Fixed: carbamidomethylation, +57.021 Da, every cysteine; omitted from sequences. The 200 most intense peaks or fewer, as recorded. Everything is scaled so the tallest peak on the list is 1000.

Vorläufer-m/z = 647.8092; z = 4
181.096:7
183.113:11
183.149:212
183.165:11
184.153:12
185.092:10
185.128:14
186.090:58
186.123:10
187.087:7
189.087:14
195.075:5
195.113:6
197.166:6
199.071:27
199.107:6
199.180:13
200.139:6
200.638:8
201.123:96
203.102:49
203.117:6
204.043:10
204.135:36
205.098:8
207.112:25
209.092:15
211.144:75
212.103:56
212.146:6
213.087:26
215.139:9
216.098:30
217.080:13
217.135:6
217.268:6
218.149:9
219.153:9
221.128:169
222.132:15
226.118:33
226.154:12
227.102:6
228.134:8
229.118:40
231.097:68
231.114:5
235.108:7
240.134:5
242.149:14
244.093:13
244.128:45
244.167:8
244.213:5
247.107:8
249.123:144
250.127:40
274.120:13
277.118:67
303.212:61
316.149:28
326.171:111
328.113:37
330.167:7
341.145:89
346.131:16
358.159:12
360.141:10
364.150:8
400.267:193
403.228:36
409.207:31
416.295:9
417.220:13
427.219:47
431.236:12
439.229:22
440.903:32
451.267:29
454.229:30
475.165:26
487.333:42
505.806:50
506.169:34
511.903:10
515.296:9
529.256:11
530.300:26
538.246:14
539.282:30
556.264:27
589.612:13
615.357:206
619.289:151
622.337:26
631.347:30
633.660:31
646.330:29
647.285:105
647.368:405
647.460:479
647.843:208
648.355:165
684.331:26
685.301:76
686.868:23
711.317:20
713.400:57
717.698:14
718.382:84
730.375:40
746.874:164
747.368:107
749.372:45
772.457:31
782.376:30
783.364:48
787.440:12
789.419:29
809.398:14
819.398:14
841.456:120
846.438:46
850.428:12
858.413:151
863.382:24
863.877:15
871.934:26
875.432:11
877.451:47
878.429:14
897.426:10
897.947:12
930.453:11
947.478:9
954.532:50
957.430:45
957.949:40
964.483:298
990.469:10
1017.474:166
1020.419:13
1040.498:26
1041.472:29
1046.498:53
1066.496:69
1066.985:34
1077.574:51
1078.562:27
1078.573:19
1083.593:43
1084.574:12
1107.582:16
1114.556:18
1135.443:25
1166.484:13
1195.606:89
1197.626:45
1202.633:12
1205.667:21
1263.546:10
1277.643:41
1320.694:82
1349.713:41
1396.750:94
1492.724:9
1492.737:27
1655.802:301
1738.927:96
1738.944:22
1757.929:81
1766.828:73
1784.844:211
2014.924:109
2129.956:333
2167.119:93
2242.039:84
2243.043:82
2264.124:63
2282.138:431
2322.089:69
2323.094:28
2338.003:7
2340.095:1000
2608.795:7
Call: FTPLDTEEYGDDKISFDSQPKR (99%)
Modifications: none
Formula: C114H170N28O41
Monoisotopic mass: 2587.2078 Da
Mass error: -0.1 ppm
Share of listed intensity explained: 47%
Cleavages seen: 15 of 21
Source protein: Actin-interacting protein 1 (NEMVEDRAFT_v1g164461, A7RZB4)
Position in protein: 390-411
Labelled peaks: y20 at 2340.095; y18 at 2129.956; y14 at 1655.802; y8 at 964.483; internal-PL-CO at 183.149; y15 at 1784.844; y5 at 615.357; y3 at 400.267; a2 at 221.128; y13++ at 746.874; b2 at 249.123; internal-PLD at 326.171; y17 at 2014.924; internal-IS at 201.123; y11 at 1320.694; internal-PLDTEE at 685.301; internal-PL at 211.144; y15-H2O at 1766.828; y20-H2O at 2322.089; internal-TE at 231.097; y2 at 303.212; y9 at 1077.574; internal-TE-CO at 203.102; internal-TPLD at 427.219; y7 at 877.451; y6+++ at 244.128; internal-LD at 229.118; b2 isotope at 250.127; y6 at 730.375; internal-QP at 226.118; y11+++ at 440.903; y9++ at 539.282; internal-SQ at 216.098; y20-H2O isotope at 2323.094; internal-PLDTE at 556.264; internal-DT-H2O at 199.071; y13 at 1492.737; internal-TE-H2O at 213.087; internal-DTEE at 475.165; internal-SF-CO at 207.112; y7++ at 439.229; y10 at 1205.667; y9 isotope at 1078.573; a2 isotope at 222.132; internal-DT-CO at 189.087; y14-H2O++ at 819.398; internal-DT at 217.080; internal-PL-CO isotope at 184.153; internal-PK at 226.154; internal-IS-H2O at 183.113; internal-TEE at 360.141; y3++ at 200.638; internal-LDT at 330.167; internal-SF at 235.108; internal-TP-H2O at 181.096; internal-TP at 199.107; internal-PL isotope at 212.146; b2-H2O at 231.114

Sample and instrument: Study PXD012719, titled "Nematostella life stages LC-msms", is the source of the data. The sample was prepared from Nematostella vectensis. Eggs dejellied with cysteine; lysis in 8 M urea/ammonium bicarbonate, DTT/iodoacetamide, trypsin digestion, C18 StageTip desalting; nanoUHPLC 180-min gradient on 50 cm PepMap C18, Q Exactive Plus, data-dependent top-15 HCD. The proteins underwent trypsin digestion. Fragment m/z values are singly charged equivalents where a charge could be assigned, and as recorded otherwise.